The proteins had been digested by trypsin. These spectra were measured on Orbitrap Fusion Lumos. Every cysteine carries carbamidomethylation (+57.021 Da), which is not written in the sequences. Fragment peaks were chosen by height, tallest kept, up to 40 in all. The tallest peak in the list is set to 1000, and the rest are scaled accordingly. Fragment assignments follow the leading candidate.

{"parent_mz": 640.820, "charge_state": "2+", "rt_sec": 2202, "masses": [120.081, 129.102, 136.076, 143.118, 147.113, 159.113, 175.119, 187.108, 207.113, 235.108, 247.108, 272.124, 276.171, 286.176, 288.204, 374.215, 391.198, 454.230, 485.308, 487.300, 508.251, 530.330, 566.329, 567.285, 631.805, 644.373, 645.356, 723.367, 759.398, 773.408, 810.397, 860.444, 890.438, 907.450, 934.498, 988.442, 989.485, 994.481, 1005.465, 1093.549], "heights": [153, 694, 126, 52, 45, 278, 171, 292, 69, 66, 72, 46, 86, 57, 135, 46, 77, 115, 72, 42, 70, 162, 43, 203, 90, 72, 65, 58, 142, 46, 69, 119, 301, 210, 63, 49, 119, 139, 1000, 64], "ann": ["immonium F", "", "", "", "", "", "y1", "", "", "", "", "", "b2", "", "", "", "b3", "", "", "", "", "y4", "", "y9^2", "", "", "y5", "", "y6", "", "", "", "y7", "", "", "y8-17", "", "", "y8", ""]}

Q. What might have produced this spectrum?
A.
#1 FKDMNDIIER | 99%

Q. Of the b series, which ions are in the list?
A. b2 and b3.